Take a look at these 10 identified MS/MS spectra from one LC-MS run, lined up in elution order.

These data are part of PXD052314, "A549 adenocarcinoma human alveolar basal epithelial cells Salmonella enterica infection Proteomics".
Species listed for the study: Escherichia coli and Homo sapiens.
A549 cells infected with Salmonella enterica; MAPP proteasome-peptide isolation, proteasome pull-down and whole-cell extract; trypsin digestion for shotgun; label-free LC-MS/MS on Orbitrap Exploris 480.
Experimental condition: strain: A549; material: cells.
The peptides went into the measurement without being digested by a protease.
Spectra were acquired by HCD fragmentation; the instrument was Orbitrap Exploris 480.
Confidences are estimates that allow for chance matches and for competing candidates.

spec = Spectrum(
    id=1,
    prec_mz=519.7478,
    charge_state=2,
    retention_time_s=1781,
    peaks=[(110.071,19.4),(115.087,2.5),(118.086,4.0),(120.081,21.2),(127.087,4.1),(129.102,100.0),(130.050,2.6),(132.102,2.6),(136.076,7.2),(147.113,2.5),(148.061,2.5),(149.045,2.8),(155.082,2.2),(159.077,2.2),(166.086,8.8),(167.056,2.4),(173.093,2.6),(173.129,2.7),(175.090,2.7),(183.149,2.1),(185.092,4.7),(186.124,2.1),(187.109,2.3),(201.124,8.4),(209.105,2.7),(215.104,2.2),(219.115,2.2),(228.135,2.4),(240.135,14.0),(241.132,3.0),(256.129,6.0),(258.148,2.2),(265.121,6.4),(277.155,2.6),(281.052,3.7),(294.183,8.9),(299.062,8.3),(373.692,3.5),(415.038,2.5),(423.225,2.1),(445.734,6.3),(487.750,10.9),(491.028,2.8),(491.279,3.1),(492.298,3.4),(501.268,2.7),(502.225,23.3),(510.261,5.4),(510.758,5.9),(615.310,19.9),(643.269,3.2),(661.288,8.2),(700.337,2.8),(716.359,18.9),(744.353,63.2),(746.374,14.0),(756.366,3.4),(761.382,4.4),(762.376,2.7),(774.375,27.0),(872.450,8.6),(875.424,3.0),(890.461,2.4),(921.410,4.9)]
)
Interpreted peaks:
  118.086 y1
  201.124 y2-CH4SO
  265.121 y2
  487.750 parent-CH4SO++
  661.288 b7
  756.366 b8-H2O
  774.375 b8
  921.410 b9
Assignment: SSGRDASLM(+15.99)V
Confidence: very likely

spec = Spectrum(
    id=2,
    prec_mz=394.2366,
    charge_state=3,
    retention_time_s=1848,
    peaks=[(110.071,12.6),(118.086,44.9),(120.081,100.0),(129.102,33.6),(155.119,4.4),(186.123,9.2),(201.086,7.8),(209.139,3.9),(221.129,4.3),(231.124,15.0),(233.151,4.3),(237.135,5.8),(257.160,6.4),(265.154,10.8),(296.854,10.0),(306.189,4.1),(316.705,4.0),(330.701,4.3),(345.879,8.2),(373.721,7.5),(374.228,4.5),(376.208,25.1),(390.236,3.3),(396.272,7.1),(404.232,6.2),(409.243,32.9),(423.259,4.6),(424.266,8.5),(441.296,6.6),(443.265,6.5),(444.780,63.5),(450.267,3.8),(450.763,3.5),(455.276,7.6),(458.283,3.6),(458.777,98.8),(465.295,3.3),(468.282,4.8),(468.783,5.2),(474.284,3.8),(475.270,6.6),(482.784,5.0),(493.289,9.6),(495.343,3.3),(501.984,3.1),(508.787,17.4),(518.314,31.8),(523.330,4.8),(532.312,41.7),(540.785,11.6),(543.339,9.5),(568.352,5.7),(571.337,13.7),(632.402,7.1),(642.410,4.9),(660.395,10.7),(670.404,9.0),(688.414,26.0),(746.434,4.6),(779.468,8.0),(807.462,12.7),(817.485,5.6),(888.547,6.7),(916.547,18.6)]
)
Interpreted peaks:
  110.071 H immonium
  118.086 y1
  120.081 b3-H2O++
  186.123 internal-GK
  209.139 internal-HV-CO
  237.135 internal-HV
  257.160 b3
  265.154 y2
  373.721 b7++
  376.208 b4-H2O
  409.243 b8++
  424.266 internal-VPRA
  450.267 b9-NH3++
  458.777 b9++
  465.295 a5
  474.284 internal-RAVF
  493.289 b5
  518.314 y9-NH3++
  532.312 b10++
  571.337 internal-PRAVF
  688.414 y6
  817.485 b8
  888.547 a9
  916.547 b9
Assignment: AGKHVPRAVFV
Confidence: near certain

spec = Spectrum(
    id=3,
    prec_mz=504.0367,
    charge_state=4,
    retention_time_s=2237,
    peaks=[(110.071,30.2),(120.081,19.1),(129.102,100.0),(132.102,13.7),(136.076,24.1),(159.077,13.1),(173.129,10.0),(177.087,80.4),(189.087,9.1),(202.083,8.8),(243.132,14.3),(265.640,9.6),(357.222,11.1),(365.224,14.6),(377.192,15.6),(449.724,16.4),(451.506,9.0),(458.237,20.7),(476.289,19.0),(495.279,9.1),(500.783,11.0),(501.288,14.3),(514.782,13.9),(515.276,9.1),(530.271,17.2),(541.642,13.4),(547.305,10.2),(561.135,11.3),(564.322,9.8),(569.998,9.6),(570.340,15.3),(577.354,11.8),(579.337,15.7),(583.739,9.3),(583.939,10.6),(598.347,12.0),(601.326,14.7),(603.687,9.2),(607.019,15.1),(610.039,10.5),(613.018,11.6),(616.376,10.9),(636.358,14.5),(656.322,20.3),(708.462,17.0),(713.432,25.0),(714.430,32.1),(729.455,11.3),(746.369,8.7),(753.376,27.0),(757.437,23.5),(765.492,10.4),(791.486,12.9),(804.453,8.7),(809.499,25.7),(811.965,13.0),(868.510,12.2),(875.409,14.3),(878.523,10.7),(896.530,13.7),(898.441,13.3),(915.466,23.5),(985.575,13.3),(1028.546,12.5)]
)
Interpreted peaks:
  110.071 H immonium
  136.076 Y immonium
  159.077 y2-H2O
  177.087 y2
  265.640 b4++
  449.724 b8-NH3++
  458.237 b8++
  514.782 b9++
  515.276 y6-H2O
  530.271 b4
  541.642 b15+++
  579.337 b16+++
  598.347 y12-NH3++
  613.018 b17+++
  811.965 b15++
  868.510 b16++
  898.441 b8-NH3
  915.466 b8
  985.575 y10
  1028.546 b9
Assignment: KTYHALSNLPKARAALTSA
Confidence: very likely

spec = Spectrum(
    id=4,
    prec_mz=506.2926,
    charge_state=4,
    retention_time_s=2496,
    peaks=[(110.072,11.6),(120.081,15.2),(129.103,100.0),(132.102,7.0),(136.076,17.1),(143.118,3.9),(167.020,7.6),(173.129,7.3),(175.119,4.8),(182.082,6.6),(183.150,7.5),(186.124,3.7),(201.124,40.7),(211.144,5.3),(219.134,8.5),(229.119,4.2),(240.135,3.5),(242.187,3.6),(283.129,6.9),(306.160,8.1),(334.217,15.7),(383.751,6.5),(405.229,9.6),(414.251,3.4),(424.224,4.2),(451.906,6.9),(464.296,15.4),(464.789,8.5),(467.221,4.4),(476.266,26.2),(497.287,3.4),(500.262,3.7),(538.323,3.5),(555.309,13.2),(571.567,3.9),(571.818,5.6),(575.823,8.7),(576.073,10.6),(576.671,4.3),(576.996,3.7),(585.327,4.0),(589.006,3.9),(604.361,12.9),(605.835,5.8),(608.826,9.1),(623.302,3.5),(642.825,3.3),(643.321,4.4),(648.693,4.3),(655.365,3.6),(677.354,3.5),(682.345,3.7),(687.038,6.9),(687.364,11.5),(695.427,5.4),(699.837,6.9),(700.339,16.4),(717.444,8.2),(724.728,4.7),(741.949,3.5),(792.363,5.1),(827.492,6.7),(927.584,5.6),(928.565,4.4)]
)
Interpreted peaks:
  120.081 F immonium
  136.076 Y immonium
  182.082 y1
  240.135 b2-H2O
  283.129 y2
  497.287 b9-NH3++
  555.309 y9++
  589.006 y15+++
  605.835 y10++
  655.365 y11++
  695.427 b6-H2O
Assignment: EKLRSVVTPARVQFKTY
Confidence: very likely

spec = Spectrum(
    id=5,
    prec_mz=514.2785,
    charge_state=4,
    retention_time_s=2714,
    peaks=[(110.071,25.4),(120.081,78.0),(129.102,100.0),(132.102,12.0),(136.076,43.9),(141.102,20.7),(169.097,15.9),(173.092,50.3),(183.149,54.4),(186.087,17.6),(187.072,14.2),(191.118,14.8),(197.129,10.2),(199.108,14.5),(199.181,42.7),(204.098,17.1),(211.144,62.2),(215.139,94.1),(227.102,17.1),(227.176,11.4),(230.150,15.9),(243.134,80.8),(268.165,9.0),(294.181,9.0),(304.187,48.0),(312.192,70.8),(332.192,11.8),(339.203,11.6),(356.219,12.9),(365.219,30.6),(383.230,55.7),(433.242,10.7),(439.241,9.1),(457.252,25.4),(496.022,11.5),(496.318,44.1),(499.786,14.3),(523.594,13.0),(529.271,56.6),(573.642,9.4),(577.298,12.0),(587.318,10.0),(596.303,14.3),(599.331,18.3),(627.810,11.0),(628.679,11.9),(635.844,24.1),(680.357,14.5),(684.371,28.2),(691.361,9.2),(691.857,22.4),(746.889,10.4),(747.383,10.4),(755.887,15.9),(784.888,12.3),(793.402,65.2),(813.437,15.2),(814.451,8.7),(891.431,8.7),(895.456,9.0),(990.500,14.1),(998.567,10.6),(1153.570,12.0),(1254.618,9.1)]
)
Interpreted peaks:
  110.071 H immonium
  136.076 Y immonium
  186.087 y2-H2O
  187.072 y2-NH3
  204.098 y2
  215.139 a2
  243.134 b2
  332.192 y3
  356.219 b3
  433.242 y4
  529.271 y14+++
  596.303 y5
  784.888 y14-NH3++
  793.402 y14++
  895.456 y8
Assignment: IELLPEAQHKAEVYTKQG
Confidence: near certain

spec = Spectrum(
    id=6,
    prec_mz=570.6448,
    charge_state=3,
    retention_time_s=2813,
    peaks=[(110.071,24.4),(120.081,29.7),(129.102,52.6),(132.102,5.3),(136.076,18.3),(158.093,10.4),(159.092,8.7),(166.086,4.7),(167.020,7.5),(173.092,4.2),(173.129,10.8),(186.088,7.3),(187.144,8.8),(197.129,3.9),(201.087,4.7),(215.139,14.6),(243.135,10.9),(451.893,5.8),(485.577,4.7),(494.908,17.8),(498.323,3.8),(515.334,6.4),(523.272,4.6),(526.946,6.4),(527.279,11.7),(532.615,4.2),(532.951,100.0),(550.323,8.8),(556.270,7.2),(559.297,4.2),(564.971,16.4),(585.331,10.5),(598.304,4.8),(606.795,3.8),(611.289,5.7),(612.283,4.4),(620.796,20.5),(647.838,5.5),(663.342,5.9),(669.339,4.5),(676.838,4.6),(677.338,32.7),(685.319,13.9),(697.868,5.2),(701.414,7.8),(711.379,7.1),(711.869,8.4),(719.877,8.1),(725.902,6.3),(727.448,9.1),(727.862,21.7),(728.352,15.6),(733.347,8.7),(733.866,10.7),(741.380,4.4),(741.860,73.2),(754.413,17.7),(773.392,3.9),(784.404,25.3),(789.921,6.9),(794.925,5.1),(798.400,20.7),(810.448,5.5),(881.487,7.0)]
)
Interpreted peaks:
  132.102 y1
  158.093 a2
  159.092 W immonium
  186.088 b2
  515.334 y4
  550.323 y8++
  564.971 parent-NH3+++
  598.304 b10++
  611.289 b6
  647.838 b11++
  701.414 y5
  711.869 b12++
  725.902 y11-NH3++
  754.413 y12-NH3++
  789.921 b13++
Assignment: NAGPRDRELWVQRL
Confidence: near certain

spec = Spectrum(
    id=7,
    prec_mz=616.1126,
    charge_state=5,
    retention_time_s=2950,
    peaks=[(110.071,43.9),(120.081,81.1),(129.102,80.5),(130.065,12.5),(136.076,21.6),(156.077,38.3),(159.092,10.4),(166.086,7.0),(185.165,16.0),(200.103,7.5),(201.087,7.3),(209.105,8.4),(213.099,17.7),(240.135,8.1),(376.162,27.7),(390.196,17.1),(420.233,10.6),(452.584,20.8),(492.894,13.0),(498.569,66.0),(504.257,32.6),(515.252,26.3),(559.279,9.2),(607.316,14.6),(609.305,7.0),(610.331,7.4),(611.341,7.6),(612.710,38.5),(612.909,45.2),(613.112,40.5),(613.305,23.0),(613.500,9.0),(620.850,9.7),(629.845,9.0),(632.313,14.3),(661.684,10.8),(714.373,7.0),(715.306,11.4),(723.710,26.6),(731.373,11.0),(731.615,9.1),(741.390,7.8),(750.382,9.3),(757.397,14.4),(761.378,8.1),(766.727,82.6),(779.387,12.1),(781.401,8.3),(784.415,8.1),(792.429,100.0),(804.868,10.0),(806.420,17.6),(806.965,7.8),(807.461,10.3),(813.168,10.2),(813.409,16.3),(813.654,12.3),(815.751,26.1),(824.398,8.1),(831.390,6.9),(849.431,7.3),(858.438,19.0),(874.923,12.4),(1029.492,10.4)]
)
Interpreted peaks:
  110.071 H immonium
  120.081 F immonium
  136.076 Y immonium
  156.077 y1
  159.092 W immonium
  213.099 y2
  376.162 y3
  390.196 y6++
  420.233 b10+++
  452.584 b11+++
  498.569 y11+++
  504.257 y4
  612.710 parent-NH3^5
  612.909 parent-NH3^5 iso1
  613.112 parent-NH3^5 iso2
  629.845 b10++
  632.313 y5
  661.684 b16+++
  723.710 b17+++
  766.727 b18+++
  779.387 y6
  792.429 b13++
  804.868 y12++
  815.751 b19+++
  858.438 b20+++
Assignment: SRWLKTRQVCPLDNREWEFQKYGH
Confidence: near certain

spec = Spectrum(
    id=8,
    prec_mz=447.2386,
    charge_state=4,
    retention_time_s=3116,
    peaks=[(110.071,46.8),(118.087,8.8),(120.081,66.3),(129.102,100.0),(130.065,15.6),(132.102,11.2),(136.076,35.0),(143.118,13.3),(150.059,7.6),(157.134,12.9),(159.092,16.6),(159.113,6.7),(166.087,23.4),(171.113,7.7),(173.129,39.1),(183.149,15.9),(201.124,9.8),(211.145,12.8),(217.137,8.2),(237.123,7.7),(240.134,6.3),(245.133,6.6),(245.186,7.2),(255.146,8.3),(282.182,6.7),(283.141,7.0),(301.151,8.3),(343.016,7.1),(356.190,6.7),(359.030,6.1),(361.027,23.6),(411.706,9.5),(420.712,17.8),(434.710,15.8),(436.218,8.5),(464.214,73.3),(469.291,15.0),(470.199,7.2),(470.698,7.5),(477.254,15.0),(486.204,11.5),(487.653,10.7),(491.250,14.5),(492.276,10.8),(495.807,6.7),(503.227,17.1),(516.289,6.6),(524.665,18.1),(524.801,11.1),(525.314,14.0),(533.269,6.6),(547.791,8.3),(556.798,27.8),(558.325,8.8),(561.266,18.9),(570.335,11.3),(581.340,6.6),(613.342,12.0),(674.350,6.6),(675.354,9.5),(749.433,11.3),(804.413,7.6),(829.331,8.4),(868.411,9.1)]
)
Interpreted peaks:
  110.071 H immonium
  132.102 y1
  136.076 Y immonium
  245.186 y2
  283.141 b3-H2O
  301.151 b3
  436.218 a4
  464.214 b4
  492.276 y8++
  524.801 y9-CH4SO++
  533.269 a5
  547.791 y9-H2O++
  556.798 y9++
  561.266 b5
  581.340 y10-CH4SO++
  613.342 y10++
  674.350 b6
Assignment: KGDYPLEAVRM(+15.99)QHLI
Confidence: near certain

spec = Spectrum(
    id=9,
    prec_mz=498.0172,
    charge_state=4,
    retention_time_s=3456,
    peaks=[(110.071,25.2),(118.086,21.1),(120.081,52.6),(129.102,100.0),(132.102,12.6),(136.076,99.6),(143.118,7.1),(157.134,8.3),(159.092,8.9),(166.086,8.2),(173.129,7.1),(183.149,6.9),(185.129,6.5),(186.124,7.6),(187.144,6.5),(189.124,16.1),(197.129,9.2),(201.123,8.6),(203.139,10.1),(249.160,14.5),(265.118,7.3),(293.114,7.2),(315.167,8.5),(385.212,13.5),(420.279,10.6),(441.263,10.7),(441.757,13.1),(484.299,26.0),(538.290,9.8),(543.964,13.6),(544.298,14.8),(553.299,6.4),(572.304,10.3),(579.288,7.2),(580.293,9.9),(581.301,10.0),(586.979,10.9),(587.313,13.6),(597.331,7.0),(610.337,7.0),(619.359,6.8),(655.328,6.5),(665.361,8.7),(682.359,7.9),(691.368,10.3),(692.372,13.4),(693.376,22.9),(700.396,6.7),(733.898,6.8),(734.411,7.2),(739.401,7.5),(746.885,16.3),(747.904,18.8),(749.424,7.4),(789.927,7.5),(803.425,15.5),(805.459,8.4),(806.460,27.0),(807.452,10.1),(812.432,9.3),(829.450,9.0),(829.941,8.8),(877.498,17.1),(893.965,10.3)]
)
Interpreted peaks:
  120.081 F immonium
  136.076 Y immonium
  159.092 W immonium
  185.129 y2-H2O
  203.139 y2
  315.167 b3
  553.299 b13+++
  572.304 b5
  682.359 b11-H2O++
  691.368 b11++
  700.396 b6
  739.401 b12-NH3++
  747.904 b12++
  829.450 b13++
  893.965 b14++
Assignment: KADEKKFWGKYLYEIA
Confidence: very likely

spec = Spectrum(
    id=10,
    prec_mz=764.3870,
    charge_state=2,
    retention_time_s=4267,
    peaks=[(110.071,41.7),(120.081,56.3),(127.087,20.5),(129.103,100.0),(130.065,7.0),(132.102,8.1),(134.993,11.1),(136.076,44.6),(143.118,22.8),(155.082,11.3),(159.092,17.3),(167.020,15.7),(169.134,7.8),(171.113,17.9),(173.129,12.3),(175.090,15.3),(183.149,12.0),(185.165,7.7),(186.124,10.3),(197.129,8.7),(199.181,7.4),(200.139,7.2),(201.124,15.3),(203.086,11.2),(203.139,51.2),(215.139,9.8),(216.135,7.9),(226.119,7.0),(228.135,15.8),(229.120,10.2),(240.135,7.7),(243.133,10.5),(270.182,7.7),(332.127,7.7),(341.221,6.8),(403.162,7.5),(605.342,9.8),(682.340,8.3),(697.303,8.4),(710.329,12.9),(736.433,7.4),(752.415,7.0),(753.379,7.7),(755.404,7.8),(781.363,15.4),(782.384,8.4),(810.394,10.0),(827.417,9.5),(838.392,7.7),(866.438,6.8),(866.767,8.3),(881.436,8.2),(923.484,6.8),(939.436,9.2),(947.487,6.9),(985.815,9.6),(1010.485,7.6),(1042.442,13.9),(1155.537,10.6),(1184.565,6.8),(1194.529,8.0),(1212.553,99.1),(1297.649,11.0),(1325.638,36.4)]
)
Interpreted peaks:
  110.071 H immonium
  175.090 a2
  203.086 b2
  203.139 y2
  332.127 b3
  403.162 b4
  682.340 a7
  710.329 b7
  781.363 b8
  810.394 a9
  838.392 b9
  939.436 b10
  1042.442 b11
  1155.537 b12
  1194.529 b13-H2O
  1212.553 b13
  1297.649 a14
  1325.638 b14
Assignment: AMEAIGHAGTCLGILA
Confidence: near certain